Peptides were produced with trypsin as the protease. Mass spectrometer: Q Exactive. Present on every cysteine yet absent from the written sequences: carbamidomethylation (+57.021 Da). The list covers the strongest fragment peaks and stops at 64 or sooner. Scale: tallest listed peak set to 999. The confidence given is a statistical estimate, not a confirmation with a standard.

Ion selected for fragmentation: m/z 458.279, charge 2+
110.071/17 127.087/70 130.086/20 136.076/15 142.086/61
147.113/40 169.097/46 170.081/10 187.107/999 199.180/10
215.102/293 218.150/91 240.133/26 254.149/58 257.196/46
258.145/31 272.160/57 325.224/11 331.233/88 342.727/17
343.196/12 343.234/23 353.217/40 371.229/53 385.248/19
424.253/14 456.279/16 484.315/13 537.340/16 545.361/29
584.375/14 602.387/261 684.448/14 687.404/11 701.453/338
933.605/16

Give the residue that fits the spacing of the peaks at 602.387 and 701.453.
The gap is 99.066, which matches valine (V), residue mass 99.068.

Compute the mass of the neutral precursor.
914.543 Da. Working: subtract the proton mass 1.00728 from the m/z, then multiply by 2.

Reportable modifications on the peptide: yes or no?
Modifications to report: none.

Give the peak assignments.
147.113 [y1 +K] | 218.150 [y2 +A] | 331.233 [y3 +I] | 545.361 [y5 +TI] | 602.387 [y6 +G] | 701.453 [y7 +V] | 215.102 [b2 +DV] | 130.086 [y1-17] | 584.375 [y6-18] | 187.107 [a2] | 240.133 [internal-VGT-18] | 254.149 [internal-GTI-18] | 258.145 [internal-VGT] | 272.160 [internal-GTI] | 371.229 [internal-VGTI]

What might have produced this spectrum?
DVVGTIIAK - 0.99

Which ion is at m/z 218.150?
Ion y2 is the peak at m/z 218.150: the last 2 residues (AK), charge 1+.

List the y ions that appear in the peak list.
y1, y2, y3, y5, y6 and y7.

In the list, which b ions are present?
b2.

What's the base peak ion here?
At m/z 187.107 the ion is a2, which denotes the first 2 residues (DV), charge 1+, minus CO.